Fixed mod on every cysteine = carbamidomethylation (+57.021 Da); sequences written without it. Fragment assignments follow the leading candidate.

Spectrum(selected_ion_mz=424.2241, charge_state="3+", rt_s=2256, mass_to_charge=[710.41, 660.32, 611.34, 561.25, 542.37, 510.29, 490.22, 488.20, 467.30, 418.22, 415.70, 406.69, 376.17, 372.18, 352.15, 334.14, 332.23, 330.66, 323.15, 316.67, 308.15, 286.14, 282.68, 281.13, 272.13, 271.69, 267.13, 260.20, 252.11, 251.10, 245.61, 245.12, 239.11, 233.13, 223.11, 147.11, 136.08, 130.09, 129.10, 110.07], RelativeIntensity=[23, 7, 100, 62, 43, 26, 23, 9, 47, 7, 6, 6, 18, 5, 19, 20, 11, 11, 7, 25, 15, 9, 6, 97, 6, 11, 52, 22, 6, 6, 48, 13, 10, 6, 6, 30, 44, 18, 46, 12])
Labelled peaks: 611.34 y5 | 281.13 b5 2+ | 561.25 b5 | 245.61 b4 2+ | 129.10 y1-H2O | 136.08 imm(Y) | 147.11 y1 | 510.29 y4 | 490.22 b4 | 710.41 y6 | 260.20 y2 | 334.14 int(TSY-H2O) | 352.15 int(TSY) | 376.17 b3 | 130.09 y1-NH3 | 110.07 imm(H) | 330.66 b6 2+ | 239.11 b2 | 660.32 b6 | 418.22 prec-H2O 3+ | 323.15 int(HNA) | 252.11 int(HN) | 251.10 int(SY) | 415.70 b8-H2O 2+ | 272.13 b5-H2O 2+ | 223.11 int(SY-CO) | 372.18 b7-H2O 2+
Likeliest peptide: THHNAVTSYLK [99%]
Molecular formula: C56H87N17O17
Precursor error: +3.1 ppm
Bond coverage: 8 of 10
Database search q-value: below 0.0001
Observed mass: 1269.650 Da
Residues the ladder does not order: T1-H2, S8-Y9

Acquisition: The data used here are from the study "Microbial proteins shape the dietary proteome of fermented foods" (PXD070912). Enzymatic digestion was performed using trypsin. Fragmentation: HCD; instrument: Orbitrap Exploris 480.